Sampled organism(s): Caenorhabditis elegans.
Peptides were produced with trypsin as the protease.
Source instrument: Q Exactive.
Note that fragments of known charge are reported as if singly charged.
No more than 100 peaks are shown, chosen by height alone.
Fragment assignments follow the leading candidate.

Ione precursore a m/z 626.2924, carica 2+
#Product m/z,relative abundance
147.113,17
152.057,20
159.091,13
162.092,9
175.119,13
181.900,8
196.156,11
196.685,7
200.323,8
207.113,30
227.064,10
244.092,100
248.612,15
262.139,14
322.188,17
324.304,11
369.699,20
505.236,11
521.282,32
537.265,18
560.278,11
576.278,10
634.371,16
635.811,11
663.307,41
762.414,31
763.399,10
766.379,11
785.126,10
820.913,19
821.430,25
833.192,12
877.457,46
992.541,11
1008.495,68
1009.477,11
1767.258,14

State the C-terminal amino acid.
Arginine, symbol R.

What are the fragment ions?
244.092: b2
1008.495: y8
877.457: y7
521.282: y4
762.414: y6
322.188: y2
634.371: y5
175.119: y1
227.064: b2-NH3

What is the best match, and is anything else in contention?
1) DQMDQIQAFR (high)

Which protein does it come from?
Serine/threonine-protein kinase PRP4 homolog (prpf-4, Q19727), residues 735 to 744.

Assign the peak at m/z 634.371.
That peak, m/z 634.371, is y5: the last 5 residues (IQAFR), charge 1+.

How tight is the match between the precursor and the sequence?
The mass error is -0.9 ppm, as the calculated m/z is 626.2930.